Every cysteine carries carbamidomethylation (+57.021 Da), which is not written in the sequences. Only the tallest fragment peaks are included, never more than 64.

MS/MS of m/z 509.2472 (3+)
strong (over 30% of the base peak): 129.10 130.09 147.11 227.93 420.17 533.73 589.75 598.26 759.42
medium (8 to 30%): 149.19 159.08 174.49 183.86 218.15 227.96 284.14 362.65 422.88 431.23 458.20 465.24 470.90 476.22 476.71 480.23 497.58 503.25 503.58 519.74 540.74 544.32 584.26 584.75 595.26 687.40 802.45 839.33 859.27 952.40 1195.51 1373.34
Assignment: DGERHEDLNELAK
How sure: 0.99
Precursor mass error: +1.9 ppm | Matched intensity: 66% | Bond coverage: 10 of 12 | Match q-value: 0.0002 | Neutral mass: 1524.720 Da | Stretches of unproven order: G2-R4
Annotation:
129.10,y_1-H2O
130.09,y_1-NH3
147.11,y_1
218.15,y_2
362.65,b_6^2
420.17,b_7^2
458.20,b_4
470.90,y_12^3
476.71,b_8^2
480.23,internal-GERH
503.25,precursor-H2O^3
503.58,precursor-NH3^3
533.73,b_9^2
589.75,b_10-NH3^2
595.26,b_5
598.26,b_10^2
687.40,y_6
802.45,y_7
839.33,b_7
952.40,b_8
1195.51,b_10

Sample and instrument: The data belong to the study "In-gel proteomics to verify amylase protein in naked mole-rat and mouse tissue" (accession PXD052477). The study's record names Mus musculus and Heterocephalus glaber. Sample conditions: extract: in-gel tryptic digest. Protease used: trypsin. The instrument was Orbitrap Exploris 480, and the fragmentation method was HCD.